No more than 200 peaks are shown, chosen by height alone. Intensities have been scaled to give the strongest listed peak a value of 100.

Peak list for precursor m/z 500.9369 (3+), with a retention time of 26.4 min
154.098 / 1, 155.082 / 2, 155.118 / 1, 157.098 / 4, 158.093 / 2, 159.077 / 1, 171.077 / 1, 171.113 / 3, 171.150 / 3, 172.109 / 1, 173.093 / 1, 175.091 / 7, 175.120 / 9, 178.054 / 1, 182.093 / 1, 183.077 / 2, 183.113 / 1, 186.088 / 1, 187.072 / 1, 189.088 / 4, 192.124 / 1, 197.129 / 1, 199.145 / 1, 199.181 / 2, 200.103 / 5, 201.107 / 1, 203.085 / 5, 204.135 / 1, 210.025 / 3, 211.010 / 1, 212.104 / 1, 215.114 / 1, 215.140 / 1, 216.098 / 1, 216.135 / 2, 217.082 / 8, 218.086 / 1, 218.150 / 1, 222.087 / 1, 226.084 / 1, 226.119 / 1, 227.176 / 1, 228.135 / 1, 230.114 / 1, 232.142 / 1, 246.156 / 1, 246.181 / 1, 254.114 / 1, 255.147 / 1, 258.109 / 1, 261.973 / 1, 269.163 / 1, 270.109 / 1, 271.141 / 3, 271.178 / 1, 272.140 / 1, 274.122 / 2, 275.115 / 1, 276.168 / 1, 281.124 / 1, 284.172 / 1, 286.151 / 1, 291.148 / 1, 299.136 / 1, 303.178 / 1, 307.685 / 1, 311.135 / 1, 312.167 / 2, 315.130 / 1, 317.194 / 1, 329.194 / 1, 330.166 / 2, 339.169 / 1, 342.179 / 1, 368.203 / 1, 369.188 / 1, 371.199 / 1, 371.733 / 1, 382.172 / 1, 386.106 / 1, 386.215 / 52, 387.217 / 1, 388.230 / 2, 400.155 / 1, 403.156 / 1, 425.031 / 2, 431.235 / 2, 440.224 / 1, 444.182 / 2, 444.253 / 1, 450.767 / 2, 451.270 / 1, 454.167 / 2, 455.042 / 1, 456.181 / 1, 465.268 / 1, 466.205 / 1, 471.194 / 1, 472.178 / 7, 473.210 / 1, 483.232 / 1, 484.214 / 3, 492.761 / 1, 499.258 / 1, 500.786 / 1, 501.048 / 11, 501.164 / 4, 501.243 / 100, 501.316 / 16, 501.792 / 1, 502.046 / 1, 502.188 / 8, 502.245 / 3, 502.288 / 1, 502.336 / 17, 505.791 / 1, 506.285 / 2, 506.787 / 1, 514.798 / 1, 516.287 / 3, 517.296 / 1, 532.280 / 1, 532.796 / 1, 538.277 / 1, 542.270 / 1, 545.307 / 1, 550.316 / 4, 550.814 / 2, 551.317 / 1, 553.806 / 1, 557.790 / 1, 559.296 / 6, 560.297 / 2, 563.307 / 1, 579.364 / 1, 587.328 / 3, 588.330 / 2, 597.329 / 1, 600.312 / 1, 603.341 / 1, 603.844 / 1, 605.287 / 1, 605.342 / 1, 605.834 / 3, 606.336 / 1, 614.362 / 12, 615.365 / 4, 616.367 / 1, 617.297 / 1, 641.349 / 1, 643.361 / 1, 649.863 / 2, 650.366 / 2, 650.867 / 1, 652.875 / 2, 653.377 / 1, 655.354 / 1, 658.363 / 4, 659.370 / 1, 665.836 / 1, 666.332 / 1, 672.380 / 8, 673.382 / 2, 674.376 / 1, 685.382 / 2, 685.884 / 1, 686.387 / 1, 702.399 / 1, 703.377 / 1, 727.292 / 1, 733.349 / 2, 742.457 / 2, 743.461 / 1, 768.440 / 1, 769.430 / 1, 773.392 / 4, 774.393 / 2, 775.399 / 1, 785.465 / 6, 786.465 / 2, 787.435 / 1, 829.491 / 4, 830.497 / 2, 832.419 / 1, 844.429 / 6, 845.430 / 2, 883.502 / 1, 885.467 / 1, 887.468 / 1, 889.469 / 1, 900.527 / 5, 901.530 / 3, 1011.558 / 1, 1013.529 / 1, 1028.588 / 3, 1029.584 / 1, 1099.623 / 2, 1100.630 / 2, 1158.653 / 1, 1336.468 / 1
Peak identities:
158.093 y1-NH3
175.091 a2
175.120 y1
203.085 b2
271.141 int AAQ
274.122 b3
276.168 y2
307.685 y5++
342.179 int AAQA
371.733 y6++
450.767 y8++
451.270 y8++ 13C
505.791 y9-H2O++
506.285 y9-NH3++
506.787 y9-NH3++ 13C
514.798 y9++
550.316 y10++
550.814 y10++ 13C
551.317 y10++ 13C2
605.342 y11-H2O++
605.834 y11-NH3++
606.336 y11-NH3++ 13C
614.362 y5
615.365 y5 13C
616.367 y5 13C2
641.349 y12-NH3++
649.863 y12++
650.366 y12++ 13C
650.867 y12++ 13C2
685.382 y13++
685.884 y13++ 13C
686.387 y13++ 13C2
742.457 y6
743.461 y6 13C
829.491 y7
830.497 y7 13C
883.502 y8-NH3
900.527 y8
901.530 y8 13C
1011.558 y9-NH3
1028.588 y9
1029.584 y9 13C
1099.623 y10
1100.630 y10 13C
Match: MAAQAQASKPQLTR - 0.99
Formula: C62H109N21O20S
Mass error: +0.7 ppm
Share of listed intensity explained: 20%
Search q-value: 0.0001
Species: Chlamydomonas reinhardtii
Neutral mass: 1499.789 Da
Apparently also in the isolation window: SELLQQQR [z=2] - b2 217.082, y2 303.178, b3 330.166, y3 431.235, y4 559.296, y5 672.380, y6 785.465

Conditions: The sample comes from Chlamydomonas reinhardtii. The proteins were cleaved with trypsin. These spectra were measured on Orbitrap Exploris 480.